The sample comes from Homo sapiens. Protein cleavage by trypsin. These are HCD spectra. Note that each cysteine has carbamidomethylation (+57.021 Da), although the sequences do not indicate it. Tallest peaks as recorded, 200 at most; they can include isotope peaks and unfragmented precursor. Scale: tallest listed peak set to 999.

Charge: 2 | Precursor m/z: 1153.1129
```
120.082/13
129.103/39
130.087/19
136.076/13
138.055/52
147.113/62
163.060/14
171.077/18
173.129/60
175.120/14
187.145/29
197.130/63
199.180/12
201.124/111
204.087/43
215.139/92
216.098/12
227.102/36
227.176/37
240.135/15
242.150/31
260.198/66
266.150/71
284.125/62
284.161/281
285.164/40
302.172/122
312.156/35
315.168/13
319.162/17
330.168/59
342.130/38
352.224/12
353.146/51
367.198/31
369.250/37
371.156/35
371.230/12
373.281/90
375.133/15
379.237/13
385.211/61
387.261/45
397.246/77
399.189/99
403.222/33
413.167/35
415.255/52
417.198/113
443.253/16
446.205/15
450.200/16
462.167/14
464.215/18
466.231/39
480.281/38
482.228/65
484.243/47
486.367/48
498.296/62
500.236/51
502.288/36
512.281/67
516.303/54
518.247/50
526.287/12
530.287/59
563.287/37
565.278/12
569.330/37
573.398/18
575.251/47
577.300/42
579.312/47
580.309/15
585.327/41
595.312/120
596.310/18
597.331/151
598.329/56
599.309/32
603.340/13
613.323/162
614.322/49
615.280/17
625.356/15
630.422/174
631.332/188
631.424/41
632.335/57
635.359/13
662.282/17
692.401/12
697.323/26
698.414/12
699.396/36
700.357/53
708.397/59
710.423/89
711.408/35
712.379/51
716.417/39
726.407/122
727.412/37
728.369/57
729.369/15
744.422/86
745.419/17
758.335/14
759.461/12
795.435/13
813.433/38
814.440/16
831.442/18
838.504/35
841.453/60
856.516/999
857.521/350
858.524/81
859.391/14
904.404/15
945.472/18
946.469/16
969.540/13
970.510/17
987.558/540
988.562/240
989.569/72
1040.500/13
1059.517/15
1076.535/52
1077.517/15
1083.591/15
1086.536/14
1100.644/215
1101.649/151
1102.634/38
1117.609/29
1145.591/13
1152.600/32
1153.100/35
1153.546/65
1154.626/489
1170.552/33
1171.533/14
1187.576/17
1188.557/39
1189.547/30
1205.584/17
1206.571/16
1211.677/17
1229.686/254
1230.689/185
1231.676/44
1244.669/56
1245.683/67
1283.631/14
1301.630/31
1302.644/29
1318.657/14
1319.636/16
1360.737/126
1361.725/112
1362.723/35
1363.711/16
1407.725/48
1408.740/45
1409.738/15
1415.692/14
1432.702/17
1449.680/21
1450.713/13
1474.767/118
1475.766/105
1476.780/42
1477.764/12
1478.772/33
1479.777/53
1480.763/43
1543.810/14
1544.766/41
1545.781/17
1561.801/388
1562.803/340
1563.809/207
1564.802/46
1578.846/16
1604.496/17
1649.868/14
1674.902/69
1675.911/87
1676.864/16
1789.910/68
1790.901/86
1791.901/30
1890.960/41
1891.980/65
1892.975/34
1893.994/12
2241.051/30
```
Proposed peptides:
1. LTSLTN[Deamidated]ISNMEIMPEGSLLIK (almost certain, 99%)
PTMs: deamidation on N6; Monoisotopic mass: 2304.1957 Da; Precursor mass error: +6.8 ppm; Matched intensity: 68%; From protein: Protein FAM187B (FAM187B, Q17R55); Position in protein: 63-83; Taxon: Homo sapiens; Precursor neutral mass: 2304.211 Da
Peaks accounted for: 856.516 -> y8, 987.558 -> y9, 1561.801 -> y14, 857.521 -> y8 iso1, 1562.803 -> y14 iso1, 284.161 -> b3-H2O, 1229.686 -> y11, 988.562 -> y9 iso1, 1100.644 -> y10, 1563.809 -> y14 iso2, 631.332 -> b6, 1230.689 -> y11 iso1, 630.422 -> y6, 613.323 -> b6-H2O, 1101.649 -> y10 iso1, 597.331 -> int PEGSLL, 1360.737 -> y12, 302.172 -> b3, 726.407 -> b7-H2O, 1474.767 -> y13, 417.198 -> int SLTN[Deamidated], 201.124 -> int SL, 1475.766 -> y13 iso1, 215.139 -> b2, 373.281 -> y3, 1675.911 -> y15 iso1, 744.422 -> b7, 1790.901 -> y16 iso1, 858.524 -> y8 iso2, 397.246 -> b4-H2O, 989.569 -> y9 iso2, 1674.902 -> y15, 1789.910 -> y16, 260.198 -> y2, 197.130 -> b2-H2O, 284.125 -> int PEG, 147.113 -> y1, 498.296 -> b5-H2O, 173.129 -> int SL-CO, 330.168 -> int LTN[Deamidated], 632.335 -> b6 iso1, 598.329 -> int PEGSLL iso1, 516.303 -> b5, 415.255 -> b4, 1076.535 -> b10, 614.322 -> b6-H2O iso1, 486.367 -> y4, 484.243 -> int PEGSL, 1564.802 -> y14 iso3, 387.261 -> a4, 1476.780 -> y13 iso2, 1890.960 -> y17, 1544.766 -> y14-NH3, 631.424 -> y6 iso1, 285.164 -> b3-H2O iso1, 129.103 -> y1-H2O, 1188.557 -> b11-NH3, 716.417 -> a7, 813.433 -> b8-H2O, 227.176 -> int LL, 727.412 -> b7-H2O iso1, 227.102 -> int PE, 838.504 -> y8-H2O, 312.156 -> int LTN[Deamidated]-H2O, 371.156 -> int PEGS, 403.222 -> int TSLT, 1301.630 -> b12-NH3, 1791.901 -> y16 iso2, 1302.644 -> b12-NH3 iso1, 187.145 -> a2, 130.087 -> y1-NH3, 573.398 -> y5, 831.442 -> b8, 1545.781 -> y14-NH3 iso1, 1205.584 -> b11, 1211.677 -> y11-H2O, 1187.576 -> b11-H2O, 745.419 -> b7 iso1, 443.253 -> int LTN[Deamidated]I, 814.440 -> b8-H2O iso1, 446.205 -> int ISNM, 1059.517 -> b10-NH3, 375.133 -> int NME, 462.167 -> int SNME, 1318.657 -> b12, 969.540 -> y9-H2O, 603.340 -> a6, 315.168 -> int ISN, 199.180 -> int LL-CO, 759.461 -> y7, 371.230 -> int GSLL